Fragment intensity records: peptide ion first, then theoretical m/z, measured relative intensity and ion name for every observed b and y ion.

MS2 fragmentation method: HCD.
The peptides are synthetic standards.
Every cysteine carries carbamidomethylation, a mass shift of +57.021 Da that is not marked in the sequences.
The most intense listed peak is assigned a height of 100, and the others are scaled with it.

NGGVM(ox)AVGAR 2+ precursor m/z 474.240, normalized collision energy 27
172.07:36 b2
175.12:7 y1
229.09:55 b3
246.16:4 y2
303.18:58 y3
310.66:21 y6^2
328.16:14 b4
360.20:15 y7^2
388.71:5 y8^2
402.25:30 y4
417.22:13 y9^2
473.28:65 y5
475.20:3 b5
546.23:3 b6
620.32:100 y6
645.30:1 b7
719.39:17 y7
776.41:21 y8
833.43:9 y9

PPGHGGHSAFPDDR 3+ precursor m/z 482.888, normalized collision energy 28
175.12:29 y1
251.62:17 y4^2
290.15:89 y2
320.65:38 b7^2
325.15:10 y5^2
364.17:44 b8^2
389.19:3 b4
399.69:61 b9^2
405.17:4 y3
473.22:33 b10^2
502.23:92 y4
503.24:24 b6
529.74:3 y10^2
579.26:29 b12^2
598.27:17 y11^2
626.78:22 y12^2
640.30:14 b7
649.29:52 y5
675.30:100 y13^2
720.33:31 y6
798.36:10 b9
807.36:32 y7
945.43:8 b10

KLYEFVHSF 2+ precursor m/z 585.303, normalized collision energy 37
166.09:83 y1
242.19:16 b2
253.12:36 y2
390.18:100 y3
459.25:12 b7^2
489.25:17 y4
636.31:19 y5
765.36:15 y6
780.43:36 b6
928.42:33 y7
1041.50:11 y8